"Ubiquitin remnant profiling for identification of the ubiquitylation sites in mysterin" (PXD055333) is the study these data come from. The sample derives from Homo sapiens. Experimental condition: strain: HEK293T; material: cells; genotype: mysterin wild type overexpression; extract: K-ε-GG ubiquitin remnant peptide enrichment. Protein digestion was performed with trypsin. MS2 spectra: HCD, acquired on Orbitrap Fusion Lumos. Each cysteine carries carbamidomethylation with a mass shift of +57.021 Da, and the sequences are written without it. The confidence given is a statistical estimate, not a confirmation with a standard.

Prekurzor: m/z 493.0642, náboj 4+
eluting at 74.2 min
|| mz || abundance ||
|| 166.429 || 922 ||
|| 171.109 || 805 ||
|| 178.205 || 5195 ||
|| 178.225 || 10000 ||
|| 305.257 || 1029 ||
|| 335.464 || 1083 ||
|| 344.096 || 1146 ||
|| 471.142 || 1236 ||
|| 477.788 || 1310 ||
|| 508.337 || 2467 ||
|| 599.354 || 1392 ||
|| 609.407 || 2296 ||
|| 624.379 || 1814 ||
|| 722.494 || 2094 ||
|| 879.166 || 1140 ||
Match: RVTLEK(gg)LPPVLVLHLK
Conf.: fairly confident, 90%
Chemical formula: C92H161N25O22; Monoisotopic mass: 1968.2248 Da; Mass error: +1.5 ppm; Intensity explained: 34%; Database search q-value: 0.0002; Source protein: Ubiquitin carboxyl-terminal hydrolase 10 (USP10, Q14694); Protein's organism: Homo sapiens; Precursor neutral mass: 1968.228 Da
Peak identities:
ion	m/z
b7++	477.79
y9++	508.34
b5	599.35
y5	609.41
b10++	624.38
y6	722.49